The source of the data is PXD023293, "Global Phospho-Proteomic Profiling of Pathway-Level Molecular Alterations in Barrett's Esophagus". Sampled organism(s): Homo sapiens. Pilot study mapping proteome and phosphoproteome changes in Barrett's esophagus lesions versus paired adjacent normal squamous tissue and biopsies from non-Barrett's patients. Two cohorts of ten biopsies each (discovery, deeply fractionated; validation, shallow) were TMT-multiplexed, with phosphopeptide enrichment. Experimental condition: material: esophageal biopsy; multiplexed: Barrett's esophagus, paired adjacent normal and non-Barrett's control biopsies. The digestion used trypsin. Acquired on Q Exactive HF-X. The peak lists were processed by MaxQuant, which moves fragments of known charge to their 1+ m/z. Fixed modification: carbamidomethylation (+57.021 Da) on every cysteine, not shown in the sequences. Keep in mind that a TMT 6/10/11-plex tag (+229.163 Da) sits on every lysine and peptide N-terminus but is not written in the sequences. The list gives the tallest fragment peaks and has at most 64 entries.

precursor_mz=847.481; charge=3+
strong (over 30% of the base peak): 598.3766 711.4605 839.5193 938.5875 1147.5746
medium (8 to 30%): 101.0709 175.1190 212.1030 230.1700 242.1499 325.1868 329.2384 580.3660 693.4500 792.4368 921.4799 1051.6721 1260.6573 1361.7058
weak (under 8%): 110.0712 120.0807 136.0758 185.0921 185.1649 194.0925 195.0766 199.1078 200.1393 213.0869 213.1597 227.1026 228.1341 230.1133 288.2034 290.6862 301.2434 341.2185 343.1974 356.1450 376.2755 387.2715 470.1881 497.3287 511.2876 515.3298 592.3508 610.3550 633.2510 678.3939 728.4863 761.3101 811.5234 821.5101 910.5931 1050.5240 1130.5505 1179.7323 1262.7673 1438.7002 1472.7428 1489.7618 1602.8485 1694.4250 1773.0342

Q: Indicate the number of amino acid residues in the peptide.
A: Its length is 20 residues.

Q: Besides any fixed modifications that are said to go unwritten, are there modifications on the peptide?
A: No reportable modification.

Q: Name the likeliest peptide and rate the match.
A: VPATLQVLQTLPEENYQVLR
Match probability: 99%

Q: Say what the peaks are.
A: immonium Q 101.0709 | immonium Y 136.0758 | y1 175.1190 | int(VL-CO) 185.1649 | int(PE-CO) 199.1078 | int(QV-CO) 200.1393 | int(QT-H2O) 212.1030 | int(VL) 213.1597 | int(PE) 227.1026 | int(QV) 228.1341 | int(QT) 230.1133 | whole tag 230.1700 | int(LQ) 242.1499 | y2 288.2034 | a1 301.2434 | int(TLQ-H2O) 325.1868 | b1 329.2384 | int(LQV) 341.2185 | int(TLQ) 343.1974 | int(PEE) 356.1450 | y3 387.2715 | int(PEEN) 470.1881 | b3 497.3287 | int(PATLQ) 511.2876 | y4 515.3298 | b4-H2O 580.3660 | b4 598.3766 | int(PATLQV) 610.3550 | int(PEENY) 633.2510 | y5 678.3939 | b5-H2O 693.4500 | b5 711.4605 | int(PEENYQ) 761.3101 | y6 792.4368 | a6 811.5234 | b6-H2O 821.5101 | b6 839.5193 | a7 910.5931 | y7 921.4799 | b7 938.5875 | y8 1050.5240 | b8 1051.6721 | y9-NH3 1130.5505 | y9 1147.5746 | b9 1179.7323 | y10 1260.6573 | b10-H2O 1262.7673 | y11 1361.7058 | y12-NH3 1472.7428 | y12 1489.7618 | y13 1602.8485